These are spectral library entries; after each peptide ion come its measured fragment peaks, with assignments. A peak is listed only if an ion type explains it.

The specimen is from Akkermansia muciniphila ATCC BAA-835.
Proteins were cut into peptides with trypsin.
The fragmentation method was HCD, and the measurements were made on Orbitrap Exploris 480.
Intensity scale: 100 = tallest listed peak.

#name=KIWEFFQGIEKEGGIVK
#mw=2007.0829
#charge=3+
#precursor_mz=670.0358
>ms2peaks
[101.071] 6 imm. Q
[101.107] 5 a1
[120.081] 30 imm. F
[129.102] 100 y1-H2O
[130.086] 11 y1-NH3
[147.113] 22 y1
[159.092] 7 imm. W
[224.176] 5 b2-H2O
[242.186] 7 b2
[246.181] 11 y2
[276.134] 7 internal FQ
[316.129] 14 internal WE
[463.198] 9 internal WEF
[473.309] 9 y5
[515.304] 6 y10++
[557.310] 5 b4
[602.351] 11 y6
[652.865] 8 y12++
[664.037] 7 prec-H2O+++
[664.362] 14 prec-NH3+++
[704.379] 9 b5
[726.399] 19 y13++
[730.448] 14 y7
[790.920] 13 y14++
[851.441] 8 b6
[859.487] 23 y8
[875.452] 9 y15-NH3++
[883.963] 45 y15++
[940.500] 11 y16++
[941.003] 14 y16++ 13C
[972.573] 5 y9
[1029.594] 28 y10
[1036.524] 12 b8
[1140.628] 6 y11-NH3
[1157.652] 8 y11
[1304.718] 6 y12
[1451.790] 5 y13
ID confidence: near certain, 99%

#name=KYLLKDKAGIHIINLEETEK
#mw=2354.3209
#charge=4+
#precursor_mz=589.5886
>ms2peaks
[102.055] 19 imm. E
[110.071] 14 imm. H
[129.102] 100 y1-H2O
[130.086] 9 y1-NH3
[136.075] 9 imm. Y
[147.113] 18 y1
[249.159] 11 internal YL-CO
[275.138] 9 b2-NH3
[277.155] 12 internal YL
[377.203] 18 y3
[423.256] 35 b11+++
[460.950] 18 b12+++
[488.238] 9 y4-H2O
[506.246] 18 y4
[518.334] 9 b4
[536.660] 10 b14+++
[536.992] 13 b14+++ 13C
[585.332] 26 prec-NH3++++
[585.581] 42 prec-NH3++++ 13C
[613.331] 15 y10++
[625.867] 36 b11-NH3++
[634.379] 90 b11++
[635.287] 23 y5
[682.415] 9 b12-NH3++
[688.730] 17 y18+++
[690.923] 26 b12++
[733.894] 17 y13++
[743.083] 30 y19+++
[743.417] 54 y19+++ 13C
[748.366] 22 y6
[797.945] 10 y14++
[804.486] 14 b14++
[804.987] 17 b14++ 13C
[845.383] 9 y7-NH3
[855.458] 11 y15++
[855.958] 13 y15++ 13C
[862.413] 90 y7
[975.499] 61 y8
[1088.582] 12 y9
ID confidence: near certain, 99%